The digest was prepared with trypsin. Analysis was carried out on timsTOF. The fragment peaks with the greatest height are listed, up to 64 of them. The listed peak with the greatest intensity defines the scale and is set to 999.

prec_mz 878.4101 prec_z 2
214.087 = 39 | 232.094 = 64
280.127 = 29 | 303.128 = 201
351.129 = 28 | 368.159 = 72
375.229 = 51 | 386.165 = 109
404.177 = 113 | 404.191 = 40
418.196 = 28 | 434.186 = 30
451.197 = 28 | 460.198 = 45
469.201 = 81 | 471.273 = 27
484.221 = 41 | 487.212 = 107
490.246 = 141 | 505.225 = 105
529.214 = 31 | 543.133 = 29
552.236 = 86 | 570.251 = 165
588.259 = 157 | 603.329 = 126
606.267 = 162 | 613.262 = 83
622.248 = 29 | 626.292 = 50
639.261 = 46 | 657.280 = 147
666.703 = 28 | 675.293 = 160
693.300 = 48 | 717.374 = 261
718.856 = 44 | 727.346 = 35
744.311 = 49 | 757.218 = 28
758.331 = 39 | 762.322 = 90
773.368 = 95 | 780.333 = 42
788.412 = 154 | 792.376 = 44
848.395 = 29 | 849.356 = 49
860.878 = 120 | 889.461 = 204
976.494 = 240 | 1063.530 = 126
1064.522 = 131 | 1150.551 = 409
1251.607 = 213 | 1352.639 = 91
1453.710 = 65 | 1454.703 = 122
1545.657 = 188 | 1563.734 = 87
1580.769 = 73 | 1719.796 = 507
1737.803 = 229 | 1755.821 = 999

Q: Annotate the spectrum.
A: 375.229 y3, 490.246 y4, 603.329 y5, 717.374 y6, 788.412 y7, 889.461 y8, 976.494 y9, 1063.530 y10, 1150.551 y11, 1251.607 y12, 1352.639 y13, 1453.710 y14, 727.346 y14(2+), 232.094 b3, 303.128 b4, 404.177 b5, 505.225 b6, 606.267 b7, 693.300 b8, 780.333 b9, 1563.734 y16-18, 386.165 b5-18, 487.212 b6-18, 588.259 b7-18, 675.293 b8-18, 762.322 b9-18, 849.356 b10-18, 1755.821 precursor

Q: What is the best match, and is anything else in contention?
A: {"SSGATTTSSSTANIDDLK": "high, 99%"}